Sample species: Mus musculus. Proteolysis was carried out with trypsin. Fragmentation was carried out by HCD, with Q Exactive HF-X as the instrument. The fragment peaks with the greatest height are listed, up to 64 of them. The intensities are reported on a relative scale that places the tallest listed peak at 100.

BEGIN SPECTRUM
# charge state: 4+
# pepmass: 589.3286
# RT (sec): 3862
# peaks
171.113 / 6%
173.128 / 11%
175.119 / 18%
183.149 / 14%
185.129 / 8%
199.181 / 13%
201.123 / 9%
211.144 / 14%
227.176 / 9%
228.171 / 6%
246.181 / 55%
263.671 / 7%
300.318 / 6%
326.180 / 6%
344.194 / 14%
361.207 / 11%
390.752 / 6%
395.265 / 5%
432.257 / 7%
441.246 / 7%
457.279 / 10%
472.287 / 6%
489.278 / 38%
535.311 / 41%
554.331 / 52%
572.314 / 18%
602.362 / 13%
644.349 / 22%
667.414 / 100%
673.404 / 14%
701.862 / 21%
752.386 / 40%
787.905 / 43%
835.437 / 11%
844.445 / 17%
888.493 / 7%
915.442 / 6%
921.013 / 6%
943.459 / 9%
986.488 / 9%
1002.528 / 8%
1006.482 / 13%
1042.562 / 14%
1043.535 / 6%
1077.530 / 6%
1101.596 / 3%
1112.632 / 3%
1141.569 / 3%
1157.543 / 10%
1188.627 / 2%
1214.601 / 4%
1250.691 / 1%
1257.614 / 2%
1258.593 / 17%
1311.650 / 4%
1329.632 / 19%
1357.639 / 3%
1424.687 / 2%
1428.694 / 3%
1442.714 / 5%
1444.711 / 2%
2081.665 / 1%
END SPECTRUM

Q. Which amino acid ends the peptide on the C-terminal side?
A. It is lysine (K).

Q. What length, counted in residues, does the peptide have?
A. Its length is 23 residues.

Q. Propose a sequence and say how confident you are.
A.
- SGKAPILIATDVASRGLDVEDVK, 0.99

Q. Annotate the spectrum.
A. {"667.41": "b7", "246.18": "y2", "554.33": "b6", "787.91": "y15^2", "752.39": "y14^2", "644.35": "y12^2", "701.86": "y13^2", "844.45": "y16^2", "183.15": "int. PI-CO", "344.19": "b4", "211.14": "int. PI", "199.18": "int. IL-CO", "835.44": "y16-H2O^2", "361.21": "y3", "227.18": "int. IL", "185.13": "int. IA", "441.25": "b5", "326.18": "b4-H2O", "171.11": "int. VA", "390.75": "b8^2", "228.17": "y2-H2O", "395.27": "int. APIL", "1188.63": "y11"}

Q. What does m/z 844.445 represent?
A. The peak at m/z 844.445 is the ion y16^2, which here means the last 16 residues (IATDVASRGLDVEDVK), charge 2+.

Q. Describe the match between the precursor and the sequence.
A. The expected m/z is 589.3286, making the error 0.0 ppm.

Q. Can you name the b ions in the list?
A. b4, b5, b6, b7 and b8.